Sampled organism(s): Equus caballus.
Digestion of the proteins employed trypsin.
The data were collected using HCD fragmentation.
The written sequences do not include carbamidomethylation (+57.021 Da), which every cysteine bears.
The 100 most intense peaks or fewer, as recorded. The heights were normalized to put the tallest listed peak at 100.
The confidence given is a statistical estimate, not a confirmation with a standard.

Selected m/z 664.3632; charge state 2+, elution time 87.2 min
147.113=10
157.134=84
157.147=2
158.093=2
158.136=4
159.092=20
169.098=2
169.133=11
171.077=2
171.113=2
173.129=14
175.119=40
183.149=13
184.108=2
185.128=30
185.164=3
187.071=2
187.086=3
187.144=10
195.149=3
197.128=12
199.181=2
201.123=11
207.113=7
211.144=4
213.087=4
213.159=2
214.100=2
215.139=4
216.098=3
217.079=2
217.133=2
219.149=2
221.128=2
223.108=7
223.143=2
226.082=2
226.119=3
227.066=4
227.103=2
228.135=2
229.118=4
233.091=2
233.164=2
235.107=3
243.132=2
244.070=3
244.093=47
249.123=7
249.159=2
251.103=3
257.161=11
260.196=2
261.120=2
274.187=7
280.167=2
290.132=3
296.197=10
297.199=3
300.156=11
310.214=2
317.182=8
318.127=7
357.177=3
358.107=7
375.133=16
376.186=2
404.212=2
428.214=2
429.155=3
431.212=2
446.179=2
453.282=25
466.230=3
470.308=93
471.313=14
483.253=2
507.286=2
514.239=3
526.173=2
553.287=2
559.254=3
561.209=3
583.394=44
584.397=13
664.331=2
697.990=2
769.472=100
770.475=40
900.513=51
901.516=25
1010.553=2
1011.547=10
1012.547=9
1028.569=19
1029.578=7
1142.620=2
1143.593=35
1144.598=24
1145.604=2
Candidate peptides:
1. AIDQMWLPVVR (confident)
Modifications: none
Mass error: +0.0 ppm
Share of listed intensity explained: 83%
Cleavages seen: 8 of 10
Source protein: Phosphoglycerate mutase (PGAM1, F7DQS6)
Location: 61-71
Measured neutral mass: 1326.712 Da
Residues the ladder does not order: A1-I2, P8-V9
Peak annotations: 157.134: a2+, 158.093: y1-NH3+, 158.136: a2+ isotope, 159.092: Imm-W, 169.133: PV-CO internal, 175.119: y1+, 183.149: LP-CO internal, 185.128: b2+, 197.128: PV internal, 201.123: ID-CO internal, 211.144: LP internal, 216.098: DQ-CO internal, 229.118: ID internal, 244.093: DQ internal, 257.161: y2-NH3+, 274.187: y2+, 290.132: MW-CO internal, 296.197: PVV internal, 297.199: PVV internal isotope, 300.156: b3+, 310.214: LPV internal, 318.127: MW internal, 357.177: IDQ internal, 375.133: DQM internal, 428.214: b4+, 431.212: MWL internal, 453.282: y4-NH3+, 470.308: y4+, 471.313: y4+ isotope, 559.254: b5+, 561.209: DQMW internal, 583.394: y5+, 584.397: y5+ isotope, 769.472: y6+, 770.475: y6+ isotope, 900.513: y7+, 901.516: y7+ isotope, 1011.547: y8-NH3+, 1012.547: y8-NH3+ isotope, 1028.569: y8+, 1029.578: y8+ isotope, 1143.593: y9+, 1144.598: y9+ isotope, 1145.604: y9+ 2nd isotope